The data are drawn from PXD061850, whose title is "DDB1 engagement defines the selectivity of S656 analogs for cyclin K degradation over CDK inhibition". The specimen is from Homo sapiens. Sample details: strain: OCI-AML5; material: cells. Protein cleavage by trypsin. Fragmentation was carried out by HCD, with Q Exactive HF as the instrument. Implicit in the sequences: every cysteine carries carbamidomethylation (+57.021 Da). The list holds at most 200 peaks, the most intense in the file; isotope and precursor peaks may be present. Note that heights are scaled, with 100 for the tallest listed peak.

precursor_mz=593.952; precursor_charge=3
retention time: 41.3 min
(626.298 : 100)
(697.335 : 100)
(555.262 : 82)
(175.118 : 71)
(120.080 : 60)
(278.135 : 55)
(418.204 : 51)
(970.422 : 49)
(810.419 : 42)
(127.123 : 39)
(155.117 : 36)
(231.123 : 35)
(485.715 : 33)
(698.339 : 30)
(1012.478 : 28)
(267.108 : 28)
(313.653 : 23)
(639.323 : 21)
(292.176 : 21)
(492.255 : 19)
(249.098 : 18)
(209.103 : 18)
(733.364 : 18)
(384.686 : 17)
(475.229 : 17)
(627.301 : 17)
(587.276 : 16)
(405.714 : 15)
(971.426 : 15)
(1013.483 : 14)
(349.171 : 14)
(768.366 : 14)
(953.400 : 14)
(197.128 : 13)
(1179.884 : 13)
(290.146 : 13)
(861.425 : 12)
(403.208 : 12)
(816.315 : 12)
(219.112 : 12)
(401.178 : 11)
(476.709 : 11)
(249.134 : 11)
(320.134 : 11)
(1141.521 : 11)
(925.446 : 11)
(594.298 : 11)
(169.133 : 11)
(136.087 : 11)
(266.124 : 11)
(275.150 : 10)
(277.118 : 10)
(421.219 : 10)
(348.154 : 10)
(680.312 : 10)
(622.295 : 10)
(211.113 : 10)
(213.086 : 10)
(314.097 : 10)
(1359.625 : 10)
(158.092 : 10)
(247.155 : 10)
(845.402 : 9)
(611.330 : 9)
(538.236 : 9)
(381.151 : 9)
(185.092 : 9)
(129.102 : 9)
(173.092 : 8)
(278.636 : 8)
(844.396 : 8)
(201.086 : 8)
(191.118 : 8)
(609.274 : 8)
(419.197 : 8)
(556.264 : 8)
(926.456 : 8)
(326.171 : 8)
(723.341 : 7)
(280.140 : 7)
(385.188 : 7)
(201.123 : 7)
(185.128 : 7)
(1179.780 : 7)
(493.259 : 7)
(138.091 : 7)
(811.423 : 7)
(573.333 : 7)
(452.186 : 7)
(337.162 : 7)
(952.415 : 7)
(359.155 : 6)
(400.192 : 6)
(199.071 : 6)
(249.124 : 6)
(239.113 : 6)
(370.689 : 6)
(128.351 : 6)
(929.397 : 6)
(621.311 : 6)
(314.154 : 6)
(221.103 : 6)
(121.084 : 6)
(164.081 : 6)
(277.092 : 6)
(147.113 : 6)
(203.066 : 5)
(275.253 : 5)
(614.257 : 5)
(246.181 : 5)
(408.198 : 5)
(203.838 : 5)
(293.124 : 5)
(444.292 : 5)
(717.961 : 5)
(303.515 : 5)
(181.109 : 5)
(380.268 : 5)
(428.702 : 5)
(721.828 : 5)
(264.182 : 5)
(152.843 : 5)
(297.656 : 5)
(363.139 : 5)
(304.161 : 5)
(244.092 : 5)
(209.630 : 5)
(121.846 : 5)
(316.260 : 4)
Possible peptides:
* [+26.0157]-KHEAFESDLAAHQDR, very likely
Theoretical neutral mass: 1778.8336 Da; Residues whose order the peaks leave open: none
Matched peaks:
y1 +R	175.12
y2 +D	290.15
y3 +Q	418.20
y4 +H	555.26
y4^2	278.14
y5 +A	626.30
y5^2	313.65
y6 +A	697.34
y6^2	349.17
y7 +L	810.42
y7^2	405.71
y8 +D	925.45
y9 +S	1012.48
y10 +E	1141.52
y12 +AF	1359.63
y12^2	680.31
b1 +[+26.0157]-K	155.12
b2 +H	292.18
b3 +E	421.22
b3^2	211.11
b4 +A	492.26
b5 +F	639.32
b6 +E	768.37
b6^2	384.69
b8 +SD	970.42
b8^2	485.72
y1-NH3	158.09
y3-H2O	400.19
y3-NH3	401.18
y4-NH3	538.24
y5-NH3	609.27
b2-NH3	275.15
b3-H2O	403.21
b4-NH3	475.23
b5-H2O	621.31
b5-NH3	622.30
b7-H2O^2	419.20
b8-H2O	952.42
b8-NH3	953.40
b8-H2O^2	476.71
a1	127.12
a2	264.18
a5	611.33
internal-EA-CO	173.09
internal-AH-CO	181.11
internal-LA	185.13
internal-AF-CO	191.12
internal-EA	201.09
internal-SD	203.07
internal-AH	209.10
internal-AF	219.11
internal-HE-CO	239.11
internal-QD	244.09
internal-HE-H2O	249.10
internal-FE-CO	249.12
internal-HQ	266.12
internal-HE	267.11
internal-FE	277.12
internal-AAH	280.14
internal-AHQ	337.16
internal-EAF	348.15
internal-HQD	381.15
internal-AAHQ	408.20
internal-AHQD	452.19
imm(F)	120.08
imm(F)+i	121.08
y4^2+i	278.64
y5^2+i	314.15
b6^2+i	385.19
b4+i	493.26
y4+i	556.26
y5+i	627.30
y6+i	698.34
y7+i	811.42
y8+i	926.46
b8+i	971.43
y9+i	1013.48